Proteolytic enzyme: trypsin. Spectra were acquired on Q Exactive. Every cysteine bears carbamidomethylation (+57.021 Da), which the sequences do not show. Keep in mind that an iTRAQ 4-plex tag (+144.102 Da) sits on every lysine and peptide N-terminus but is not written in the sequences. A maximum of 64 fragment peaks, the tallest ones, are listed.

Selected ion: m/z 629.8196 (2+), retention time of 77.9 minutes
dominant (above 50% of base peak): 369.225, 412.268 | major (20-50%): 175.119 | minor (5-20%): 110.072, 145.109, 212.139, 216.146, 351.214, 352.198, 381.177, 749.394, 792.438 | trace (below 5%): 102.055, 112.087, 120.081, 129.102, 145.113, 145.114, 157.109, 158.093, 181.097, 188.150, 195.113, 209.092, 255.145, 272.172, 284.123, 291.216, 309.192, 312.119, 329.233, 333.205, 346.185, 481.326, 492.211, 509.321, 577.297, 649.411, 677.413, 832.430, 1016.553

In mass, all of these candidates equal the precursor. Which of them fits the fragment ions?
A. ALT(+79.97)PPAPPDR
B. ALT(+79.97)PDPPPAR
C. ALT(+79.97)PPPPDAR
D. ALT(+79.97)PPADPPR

Candidate D. Ion types: b and y; matched: 4 for A, 4 for B, 4 for C and 6 for D.

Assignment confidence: high
What each peak is: y1 175.12, y2 272.17, y3 369.23, y7 749.39, b1 216.15, b2 329.23, y1-H2O 157.11, y1-NH3 158.09, y2-NH3 255.15, y3-H2O 351.21, y3-NH3 352.20, y8-H3PO4 832.43, b3-H3PO4 412.27, b4-H3PO4 509.32, b6-H3PO4 677.41, b7-H3PO4 792.44, a1 188.15, int(PP) 195.11, int(PAD) 284.12, int(PPAD) 381.18, R-NH3 immonium 112.09, intact tag 145.11